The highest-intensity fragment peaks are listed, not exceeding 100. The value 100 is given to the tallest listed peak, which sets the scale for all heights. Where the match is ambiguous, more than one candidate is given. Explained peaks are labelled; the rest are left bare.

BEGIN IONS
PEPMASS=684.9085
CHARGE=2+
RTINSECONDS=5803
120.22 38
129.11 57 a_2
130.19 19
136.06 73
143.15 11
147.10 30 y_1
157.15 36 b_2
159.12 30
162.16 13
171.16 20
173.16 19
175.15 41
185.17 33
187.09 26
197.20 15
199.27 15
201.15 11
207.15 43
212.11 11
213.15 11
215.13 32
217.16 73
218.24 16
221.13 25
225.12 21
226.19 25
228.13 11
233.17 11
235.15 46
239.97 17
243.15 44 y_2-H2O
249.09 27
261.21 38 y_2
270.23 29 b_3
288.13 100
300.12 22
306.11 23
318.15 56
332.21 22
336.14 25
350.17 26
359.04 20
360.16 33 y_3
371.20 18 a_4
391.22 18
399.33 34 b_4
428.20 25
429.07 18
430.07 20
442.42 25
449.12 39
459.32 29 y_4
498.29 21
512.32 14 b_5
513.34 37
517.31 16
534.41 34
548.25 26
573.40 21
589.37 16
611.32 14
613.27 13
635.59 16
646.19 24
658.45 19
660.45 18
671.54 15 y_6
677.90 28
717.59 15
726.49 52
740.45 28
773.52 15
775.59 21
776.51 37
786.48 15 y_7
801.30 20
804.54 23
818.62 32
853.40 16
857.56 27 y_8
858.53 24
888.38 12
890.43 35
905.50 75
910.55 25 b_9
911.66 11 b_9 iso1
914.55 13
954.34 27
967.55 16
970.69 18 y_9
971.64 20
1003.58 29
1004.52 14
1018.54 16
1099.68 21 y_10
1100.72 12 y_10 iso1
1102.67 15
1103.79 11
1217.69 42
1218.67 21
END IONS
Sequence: GVLELADVIVVNK - 90%
Mass error: +0.0 ppm
Matched intensity: 19%
Bonds covered: 10 of 12
Protein: LAO/AO transport system ATPase (MSMEI_3079, I7FLE2)
Residues: 188-200
Observed mass: 1367.802 Da
Stretches of unproven order: G1-V2, V8-I9

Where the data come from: The biological source of the sample is Mycolicibacterium smegmatis. The sample: material: whole cells; medium: Middlebrook 7H9; time: mid-exponential phase (OD600 0.8); genotype: wild type. Digestion of the proteins employed trypsin. Note that the instrument was Orbitrap Fusion. Fragment m/z values are accurate only to about 0.5.